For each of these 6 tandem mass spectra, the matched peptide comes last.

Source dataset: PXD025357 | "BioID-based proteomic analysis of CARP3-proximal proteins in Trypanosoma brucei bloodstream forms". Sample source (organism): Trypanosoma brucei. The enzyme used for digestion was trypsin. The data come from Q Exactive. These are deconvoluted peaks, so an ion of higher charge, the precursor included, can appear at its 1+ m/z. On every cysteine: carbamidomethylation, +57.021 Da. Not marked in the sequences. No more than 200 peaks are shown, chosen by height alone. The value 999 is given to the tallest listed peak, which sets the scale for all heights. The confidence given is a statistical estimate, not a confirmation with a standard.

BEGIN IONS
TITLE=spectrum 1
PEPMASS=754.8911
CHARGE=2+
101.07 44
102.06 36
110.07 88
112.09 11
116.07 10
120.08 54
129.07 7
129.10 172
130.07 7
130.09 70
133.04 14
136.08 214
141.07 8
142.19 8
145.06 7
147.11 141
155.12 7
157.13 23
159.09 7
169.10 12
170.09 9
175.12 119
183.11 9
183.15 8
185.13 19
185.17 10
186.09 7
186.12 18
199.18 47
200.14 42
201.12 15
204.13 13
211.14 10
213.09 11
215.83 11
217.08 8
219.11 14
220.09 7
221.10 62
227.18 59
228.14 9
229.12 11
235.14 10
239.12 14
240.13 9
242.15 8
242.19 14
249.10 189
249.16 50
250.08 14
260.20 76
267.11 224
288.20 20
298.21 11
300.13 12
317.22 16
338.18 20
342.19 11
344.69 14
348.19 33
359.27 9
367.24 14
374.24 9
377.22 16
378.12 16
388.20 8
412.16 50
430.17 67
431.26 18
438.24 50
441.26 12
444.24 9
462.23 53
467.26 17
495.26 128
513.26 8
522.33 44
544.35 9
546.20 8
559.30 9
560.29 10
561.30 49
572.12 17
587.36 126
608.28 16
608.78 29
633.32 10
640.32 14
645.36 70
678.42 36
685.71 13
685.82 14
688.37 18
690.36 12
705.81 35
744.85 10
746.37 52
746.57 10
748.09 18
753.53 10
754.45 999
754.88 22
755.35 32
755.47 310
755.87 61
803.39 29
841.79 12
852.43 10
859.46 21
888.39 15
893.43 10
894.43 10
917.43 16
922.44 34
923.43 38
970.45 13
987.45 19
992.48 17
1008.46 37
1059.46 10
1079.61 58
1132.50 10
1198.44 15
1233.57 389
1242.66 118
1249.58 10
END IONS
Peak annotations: y1 +K = 147.11, y2 +L = 260.20, y3 +V = 359.27, y4 +Y = 522.33, y6 +GV = 678.42, y10 = 1079.61, y11 +Y = 1242.66, y12++ +H = 690.36, b2 +EH = 267.11, b3 +Y = 430.17, b8 = 888.39, b9 +V = 987.45, b11 +YV = 1249.58, y1-H2O = 129.10, y1-NH3 = 130.09, y2-H2O = 242.19, y8-NH3++ = 431.26, b2-H2O = 249.10, b3-H2O = 412.16, b10-H2O = 1132.50, a1 = 102.06, a2 = 239.12, parent-NH3++ = 746.37, imm(H) = 110.07, imm(Y) = 136.08
Proposed peptide: EHYSNSIGVYVLK
Reliability: confident
Mass error: +0.4 ppm
Organism: Trypanosoma brucei
Order taken from the database: S4-I7

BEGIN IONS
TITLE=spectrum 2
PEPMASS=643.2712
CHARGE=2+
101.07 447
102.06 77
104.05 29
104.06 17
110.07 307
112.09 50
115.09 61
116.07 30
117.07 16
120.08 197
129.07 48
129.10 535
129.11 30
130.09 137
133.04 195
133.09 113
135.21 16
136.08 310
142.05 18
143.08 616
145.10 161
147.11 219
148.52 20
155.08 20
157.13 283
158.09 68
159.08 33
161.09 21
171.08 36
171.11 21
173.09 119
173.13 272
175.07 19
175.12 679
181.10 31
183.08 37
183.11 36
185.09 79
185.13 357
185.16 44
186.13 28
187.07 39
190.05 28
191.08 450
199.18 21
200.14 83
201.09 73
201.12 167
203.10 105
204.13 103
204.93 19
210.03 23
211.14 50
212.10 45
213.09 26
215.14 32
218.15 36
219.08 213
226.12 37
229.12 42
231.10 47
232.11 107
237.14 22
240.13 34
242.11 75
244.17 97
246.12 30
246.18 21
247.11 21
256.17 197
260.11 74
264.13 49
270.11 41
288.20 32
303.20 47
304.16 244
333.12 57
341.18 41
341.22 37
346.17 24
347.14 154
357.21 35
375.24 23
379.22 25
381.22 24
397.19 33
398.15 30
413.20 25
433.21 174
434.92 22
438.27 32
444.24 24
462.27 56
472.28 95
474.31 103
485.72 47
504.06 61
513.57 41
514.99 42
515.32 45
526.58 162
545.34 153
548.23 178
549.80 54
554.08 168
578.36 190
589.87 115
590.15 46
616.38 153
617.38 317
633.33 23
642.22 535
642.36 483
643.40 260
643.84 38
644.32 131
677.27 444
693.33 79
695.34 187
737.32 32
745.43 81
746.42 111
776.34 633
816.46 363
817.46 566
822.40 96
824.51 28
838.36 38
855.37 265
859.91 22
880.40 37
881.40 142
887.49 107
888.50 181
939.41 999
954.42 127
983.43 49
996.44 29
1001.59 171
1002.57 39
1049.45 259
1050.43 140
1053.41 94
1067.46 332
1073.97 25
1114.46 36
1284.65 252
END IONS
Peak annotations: y1 +R = 175.12, y2 +E = 304.16, y3 +E = 433.21, y4 +D = 548.23, y5 +E = 677.27, y6 +V = 776.34, y7 +Y = 939.41, y8 +Q = 1067.46, b2 +SM = 219.08, b3 +Q = 347.14, y1-NH3 = 158.09, y8-H2O = 1049.45, y8-NH3 = 1050.43, a2 = 191.08, imm(Q) = 101.07, imm(E) = 102.06, imm(M) = 104.05, imm(R-NH3) = 112.09, imm(R) = 129.11, imm(Y) = 136.08
Proposed peptide: SMQYVEDEER
Reliability: confident
Mass error: -1.1 ppm
Organism: Trypanosoma brucei
Order taken from the database: S1-M2

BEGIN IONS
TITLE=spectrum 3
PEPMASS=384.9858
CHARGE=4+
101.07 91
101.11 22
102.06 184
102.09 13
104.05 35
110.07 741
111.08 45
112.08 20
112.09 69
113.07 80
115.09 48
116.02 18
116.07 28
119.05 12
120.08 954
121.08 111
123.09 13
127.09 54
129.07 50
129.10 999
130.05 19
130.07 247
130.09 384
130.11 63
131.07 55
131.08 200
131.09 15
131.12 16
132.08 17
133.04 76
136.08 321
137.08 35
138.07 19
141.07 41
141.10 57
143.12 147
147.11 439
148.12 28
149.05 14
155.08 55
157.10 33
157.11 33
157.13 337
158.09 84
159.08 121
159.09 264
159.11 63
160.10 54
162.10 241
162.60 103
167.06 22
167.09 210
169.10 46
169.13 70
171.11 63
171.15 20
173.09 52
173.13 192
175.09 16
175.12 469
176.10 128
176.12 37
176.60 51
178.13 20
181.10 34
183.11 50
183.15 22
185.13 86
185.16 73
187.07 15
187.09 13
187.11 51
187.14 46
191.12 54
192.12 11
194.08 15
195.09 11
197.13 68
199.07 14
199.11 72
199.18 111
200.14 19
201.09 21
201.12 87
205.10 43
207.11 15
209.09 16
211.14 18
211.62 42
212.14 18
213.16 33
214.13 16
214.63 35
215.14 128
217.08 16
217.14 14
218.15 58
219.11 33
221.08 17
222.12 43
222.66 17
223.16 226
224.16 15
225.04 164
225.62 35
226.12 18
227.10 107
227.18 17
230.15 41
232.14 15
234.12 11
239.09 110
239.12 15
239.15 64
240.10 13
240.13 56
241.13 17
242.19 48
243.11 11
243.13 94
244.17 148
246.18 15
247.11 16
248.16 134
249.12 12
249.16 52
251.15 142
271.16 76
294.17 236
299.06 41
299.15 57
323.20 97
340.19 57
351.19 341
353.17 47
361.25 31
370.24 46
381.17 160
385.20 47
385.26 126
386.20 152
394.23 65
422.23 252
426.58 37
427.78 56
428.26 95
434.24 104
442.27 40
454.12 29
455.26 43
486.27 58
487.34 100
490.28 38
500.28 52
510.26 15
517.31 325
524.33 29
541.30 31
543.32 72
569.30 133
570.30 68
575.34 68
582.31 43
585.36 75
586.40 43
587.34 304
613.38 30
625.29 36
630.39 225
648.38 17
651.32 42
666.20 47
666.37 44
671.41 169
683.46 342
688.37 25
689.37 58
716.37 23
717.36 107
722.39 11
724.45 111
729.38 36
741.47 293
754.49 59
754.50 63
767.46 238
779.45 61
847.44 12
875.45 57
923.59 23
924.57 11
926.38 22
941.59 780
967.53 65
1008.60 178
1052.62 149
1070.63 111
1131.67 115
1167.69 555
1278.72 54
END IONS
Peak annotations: y1 +R = 175.12, y6 = 741.47, y7++ +L = 427.78, y8 +S = 941.59, y9 +E = 1070.63, y10 +P = 1167.69, y11++ +Q = 648.38, b2 +LK = 242.19, b3 +Q = 370.24, y1-H2O = 157.11, y1-NH3 = 158.09, y4-NH3 = 524.33, y6-NH3 = 724.45, y8-H2O = 923.59, y9-H2O = 1052.62, y10-H2O++ = 575.34, y11-NH3 = 1278.72, imm(Q) = 101.07, imm(K) = 101.11, imm(E) = 102.06, imm(R-NH3) = 112.09, y1 isotope = 176.12
Proposed peptide: LKQPESLTVRPLR
Reliability: confident
Mass error: -0.4 ppm
Organism: Trypanosoma brucei
Order taken from the database: L1-K2, T8-L12

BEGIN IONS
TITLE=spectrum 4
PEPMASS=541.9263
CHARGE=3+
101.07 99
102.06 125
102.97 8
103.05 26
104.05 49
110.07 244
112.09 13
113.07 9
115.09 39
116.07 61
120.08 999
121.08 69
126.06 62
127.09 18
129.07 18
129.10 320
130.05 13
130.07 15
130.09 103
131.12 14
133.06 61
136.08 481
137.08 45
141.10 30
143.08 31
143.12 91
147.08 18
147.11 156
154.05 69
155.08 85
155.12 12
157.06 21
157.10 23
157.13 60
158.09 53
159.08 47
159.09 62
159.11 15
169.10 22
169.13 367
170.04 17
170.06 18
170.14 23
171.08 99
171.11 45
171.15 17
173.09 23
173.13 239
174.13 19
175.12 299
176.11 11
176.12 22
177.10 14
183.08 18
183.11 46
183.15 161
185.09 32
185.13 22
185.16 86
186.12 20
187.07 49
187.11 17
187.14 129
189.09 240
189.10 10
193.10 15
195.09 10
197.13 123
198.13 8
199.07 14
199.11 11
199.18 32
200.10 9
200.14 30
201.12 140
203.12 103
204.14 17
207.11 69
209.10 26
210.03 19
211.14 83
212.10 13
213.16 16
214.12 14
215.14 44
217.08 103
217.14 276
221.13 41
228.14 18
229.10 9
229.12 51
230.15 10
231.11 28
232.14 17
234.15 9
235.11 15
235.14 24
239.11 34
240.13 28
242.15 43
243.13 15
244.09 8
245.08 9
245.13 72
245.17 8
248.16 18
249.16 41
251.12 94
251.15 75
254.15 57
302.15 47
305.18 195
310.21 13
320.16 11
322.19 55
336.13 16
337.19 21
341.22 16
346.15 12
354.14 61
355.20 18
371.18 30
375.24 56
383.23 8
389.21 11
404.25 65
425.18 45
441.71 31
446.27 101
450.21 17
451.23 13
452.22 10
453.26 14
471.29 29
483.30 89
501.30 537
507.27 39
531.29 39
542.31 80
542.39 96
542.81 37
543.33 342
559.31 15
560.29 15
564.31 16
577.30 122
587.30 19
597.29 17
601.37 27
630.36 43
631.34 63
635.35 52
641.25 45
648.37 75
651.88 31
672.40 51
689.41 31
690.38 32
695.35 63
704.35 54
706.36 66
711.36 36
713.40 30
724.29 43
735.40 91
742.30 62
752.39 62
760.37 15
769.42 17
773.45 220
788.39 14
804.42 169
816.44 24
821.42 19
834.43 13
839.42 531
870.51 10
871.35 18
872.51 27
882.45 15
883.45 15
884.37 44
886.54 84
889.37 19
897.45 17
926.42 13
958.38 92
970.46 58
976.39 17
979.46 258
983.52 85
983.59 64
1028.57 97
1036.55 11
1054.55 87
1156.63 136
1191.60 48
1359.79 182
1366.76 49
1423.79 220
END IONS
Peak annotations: y1 +K = 147.11, y2 +T = 248.16, y3 +G = 305.18, y4 +V = 404.25, y5 +P = 501.30, y5++ = 251.15, y6 +F = 648.37, y7 +S = 735.40, y9 +TF = 983.52, y10 +A = 1054.55, y11 +H = 1191.60, y13++ +DT = 704.35, b2 +SE = 217.08, b6 = 641.25, b7 +T = 742.30, b8 +F = 889.37, b9 +S = 976.39, y1-H2O = 129.10, y1-NH3 = 130.09, y2-H2O = 230.15, y2-NH3++ = 116.07, y5-H2O = 483.30, y5-H2O++ = 242.15, y6-H2O = 630.36, y6-NH3 = 631.34, y10-H2O = 1036.55, y11-H2O++ = 587.30, y13-H2O++ = 695.35, b2-H2O = 199.07, b7-H2O = 724.29, b8-H2O = 871.35, b9-H2O = 958.38, a2 = 189.09, PVG internal = 254.15, DTH-H2O internal = 336.13, DTH internal = 354.14, PVGT internal = 355.20, DTHA internal = 425.18, imm(E) = 102.06, imm(H) = 110.07, imm(F) = 120.08, imm(F) isotope = 121.08
Proposed peptide: SEDTHATFSFPVGTK
Reliability: confident
Mass error: -0.4 ppm
Organism: Trypanosoma brucei
Order taken from the database: S1-E2, D3-T4

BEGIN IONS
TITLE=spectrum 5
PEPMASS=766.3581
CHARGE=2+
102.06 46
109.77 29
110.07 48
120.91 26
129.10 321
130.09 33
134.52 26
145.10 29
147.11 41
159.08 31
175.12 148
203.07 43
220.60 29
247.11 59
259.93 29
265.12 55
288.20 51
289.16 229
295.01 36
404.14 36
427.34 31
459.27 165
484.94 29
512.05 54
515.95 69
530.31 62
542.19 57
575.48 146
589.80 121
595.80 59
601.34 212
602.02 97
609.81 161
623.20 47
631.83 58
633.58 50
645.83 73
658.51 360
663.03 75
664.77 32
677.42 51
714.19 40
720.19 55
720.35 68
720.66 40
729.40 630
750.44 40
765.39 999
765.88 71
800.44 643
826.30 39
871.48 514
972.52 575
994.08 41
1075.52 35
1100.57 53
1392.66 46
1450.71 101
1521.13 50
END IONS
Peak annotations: y1 +R = 175.12, y3 +GG = 289.16, y5 +AV = 459.27, y6 +A = 530.31, y7 +A = 601.34, y9 +GA = 729.40, y10 +A = 800.44, y11 +A = 871.48, y12 +T = 972.52, y14 +GA = 1100.57, b2 +SD = 203.07, b7-H2O = 542.19
Proposed peptide: SDGDGGATAAGAAAAVGGR
Reliability: confident
Mass error: -0.4 ppm
Organism: Trypanosoma brucei
Order taken from the database: S1-D2, G3-G5, G6-A7, G11-A12, A15-V16

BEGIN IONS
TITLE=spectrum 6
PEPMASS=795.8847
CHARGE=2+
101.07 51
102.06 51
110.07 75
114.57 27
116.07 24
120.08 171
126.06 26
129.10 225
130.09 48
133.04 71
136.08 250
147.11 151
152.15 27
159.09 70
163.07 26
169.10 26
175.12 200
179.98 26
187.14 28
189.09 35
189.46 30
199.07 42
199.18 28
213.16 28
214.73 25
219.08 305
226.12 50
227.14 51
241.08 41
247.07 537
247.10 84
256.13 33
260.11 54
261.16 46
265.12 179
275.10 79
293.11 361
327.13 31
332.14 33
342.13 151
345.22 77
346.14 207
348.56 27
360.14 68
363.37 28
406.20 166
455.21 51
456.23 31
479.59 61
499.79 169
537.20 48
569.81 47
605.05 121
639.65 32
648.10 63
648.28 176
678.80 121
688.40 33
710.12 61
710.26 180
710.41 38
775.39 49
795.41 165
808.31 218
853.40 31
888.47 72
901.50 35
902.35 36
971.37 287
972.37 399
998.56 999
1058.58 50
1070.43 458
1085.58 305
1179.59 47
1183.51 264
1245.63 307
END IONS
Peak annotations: y1 +R = 175.12, y3 +AV = 345.22, y6 +TIE = 688.40, y10 = 998.56, y10++ = 499.79, y12 +CS = 1245.63, b2 +DM = 247.07, b3 +V = 346.14, a2 = 219.08, imm(E) = 102.06, imm(C(cam)) = 133.04
Proposed peptide: DMVCSPGGVTIEAVR
Reliability: confident
Mass error: +0.4 ppm
Organism: Trypanosoma brucei
Order taken from the database: D1-M2, C4-S5, P6-V9, T10-E12, A13-V14